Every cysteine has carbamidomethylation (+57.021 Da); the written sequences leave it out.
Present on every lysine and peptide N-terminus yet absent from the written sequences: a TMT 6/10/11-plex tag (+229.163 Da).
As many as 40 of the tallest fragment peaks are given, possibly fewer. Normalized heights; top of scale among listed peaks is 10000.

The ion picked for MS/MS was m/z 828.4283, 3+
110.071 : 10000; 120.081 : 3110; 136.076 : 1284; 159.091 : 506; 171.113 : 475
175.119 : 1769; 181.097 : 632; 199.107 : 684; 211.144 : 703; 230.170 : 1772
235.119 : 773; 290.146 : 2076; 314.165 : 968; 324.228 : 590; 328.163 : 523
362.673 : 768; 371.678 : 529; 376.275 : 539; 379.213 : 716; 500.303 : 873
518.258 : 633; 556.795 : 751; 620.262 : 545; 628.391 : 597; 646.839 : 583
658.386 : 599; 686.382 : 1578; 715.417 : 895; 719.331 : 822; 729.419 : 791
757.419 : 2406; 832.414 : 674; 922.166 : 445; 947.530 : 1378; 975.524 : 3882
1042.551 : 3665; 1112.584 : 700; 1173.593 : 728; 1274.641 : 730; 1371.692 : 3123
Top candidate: GVNWAAFHPTMPLIVSGADDR (near certain)
Chemical formula: C109[13C]4H172N29[15N]O31S; Bond coverage: 13 of 20; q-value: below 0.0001; Species: Mus musculus
Ions assigned: 175.119 is y1, 290.146 is y2, 620.262 is y6, 719.331 is y7, 832.414 is y8, 1042.551 is y10, 1173.593 is y11, 1274.641 is y12, 1371.692 is y13, 500.303 is b3, 686.382 is b4, 757.419 is b5, 975.524 is b7, 1112.584 is b8, 556.795 is b8^2+, 646.839 is b10-18^2+, 658.386 is a4, 729.419 is a5, 947.530 is a7, 171.113 is internal PT-28, 181.097 is internal PT-18, 199.107 is internal PT, 211.144 is internal PL, 235.119 is internal HP, 324.228 is internal PLI, 110.071 is H immonium, 120.081 is F immonium, 159.091 is W immonium, 230.170 is intact tag

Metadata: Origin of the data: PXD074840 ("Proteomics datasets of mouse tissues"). The sample under study is from Mus musculus. Tissue-resolved proteome and N-glycoproteome atlas of adult male and female C57BL/6N mice across many tissues. Each tissue was analysed as a TMT 11-plex set of five males and five females plus a pooled reference. Experimental condition: strain: C57BL/6N; sex: male and female mixed in TMT set. Peptides were generated by digestion with trypsin. Fragmentation: HCD; instrument: Orbitrap Exploris 240.